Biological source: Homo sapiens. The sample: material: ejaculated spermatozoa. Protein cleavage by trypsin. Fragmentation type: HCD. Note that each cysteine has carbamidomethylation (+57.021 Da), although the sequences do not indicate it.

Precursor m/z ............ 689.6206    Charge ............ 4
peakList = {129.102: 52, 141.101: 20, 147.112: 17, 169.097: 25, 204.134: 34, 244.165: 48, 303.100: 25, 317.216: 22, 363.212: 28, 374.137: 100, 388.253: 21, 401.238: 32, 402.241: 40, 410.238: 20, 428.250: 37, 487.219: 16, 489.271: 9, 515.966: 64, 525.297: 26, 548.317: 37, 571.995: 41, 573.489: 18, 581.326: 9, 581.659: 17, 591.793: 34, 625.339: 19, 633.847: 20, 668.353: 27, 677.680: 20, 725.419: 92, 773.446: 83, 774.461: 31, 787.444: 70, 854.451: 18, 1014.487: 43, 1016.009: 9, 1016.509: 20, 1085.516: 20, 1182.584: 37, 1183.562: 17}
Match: ASTGRVPPSREKPPLPACEPSLPSPK - fairly confident
PTMs: only the fixed ones | Chemical formula: C120H199N35O37S | Precursor error: +1.7 ppm | Source protein: Cylicin-1 (CYLC1, P35663) | Location: 595-620 | Measured neutral mass: 2754.453 Da
Assignments:
  129.102 y1-H2O
  141.101 int(PA-CO)
  147.112 y1
  169.097 int(PA)
  244.165 y2
  363.212 y7++
  410.238 y4-H2O
  428.250 y4
  525.297 b15+++
  581.326 b17+++
  581.659 b17+++ iso1
  591.793 y11++
  625.339 b12-NH3++
  633.847 b12++
  677.680 b19+++
  725.419 y7
  787.444 b15++
  854.451 y8
  1014.487 y9
  1016.009 b19++
  1016.509 b19++ iso1
  1085.516 y10
  1182.584 y11